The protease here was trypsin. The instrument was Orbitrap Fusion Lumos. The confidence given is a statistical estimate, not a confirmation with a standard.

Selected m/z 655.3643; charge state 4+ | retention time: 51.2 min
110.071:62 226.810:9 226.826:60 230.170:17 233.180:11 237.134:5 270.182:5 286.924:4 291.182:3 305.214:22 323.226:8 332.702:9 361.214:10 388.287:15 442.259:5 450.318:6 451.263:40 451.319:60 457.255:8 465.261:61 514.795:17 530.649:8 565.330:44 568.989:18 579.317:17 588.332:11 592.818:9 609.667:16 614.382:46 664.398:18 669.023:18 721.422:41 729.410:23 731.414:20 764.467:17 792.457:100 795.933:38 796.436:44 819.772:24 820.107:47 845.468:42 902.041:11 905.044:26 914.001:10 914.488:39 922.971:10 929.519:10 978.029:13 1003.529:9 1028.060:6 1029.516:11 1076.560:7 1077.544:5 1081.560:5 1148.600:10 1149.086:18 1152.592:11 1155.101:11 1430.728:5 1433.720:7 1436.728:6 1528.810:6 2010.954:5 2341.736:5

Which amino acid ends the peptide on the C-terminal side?
Lysine (K)

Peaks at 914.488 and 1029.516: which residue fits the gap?
The gap is 115.028, which matches aspartate (D), residue mass 115.027.

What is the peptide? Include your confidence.
[+304.2071]-PYVGAHVEK[+304.2071]DGQDYK[+304.2071]
Confidence: 99%

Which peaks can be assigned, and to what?
110.071 is imm H, 237.134 is HV internal, 305.214 is whole tag, 451.319 is y(1), 465.261 is b(6)^2, 514.795 is b(7)^2, 530.649 is b(9)^3, 565.330 is b(2), 568.989 is b(10)^3, 579.317 is b(8)^2, 609.667 is y(10)^3, 614.382 is y(2), 664.398 is b(3), 669.023 is b(13)^3, 721.422 is b(4), 729.410 is y(3), 731.414 is y(7)^2, 764.467 is a(5), 792.457 is b(5), 795.933 is y(8)^2, 796.436 is y(8)^2 isotope, 845.468 is y(9)^2, 914.001 is y(10)^2, 914.488 is y(5), 929.519 is b(6), 978.029 is y(12)^2, 1029.516 is y(6)

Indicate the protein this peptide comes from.
Putative formyltransferase (Bd1681, Q6MMF2), residues 227 to 241.

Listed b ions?
b2, b3, b4, b5, b6, b7, b8, b9, b10 and b13.

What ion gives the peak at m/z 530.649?
The signal at m/z 530.649 corresponds to b(9)^3, namely the first 9 residues (PYVGAHVEK), charge 3+.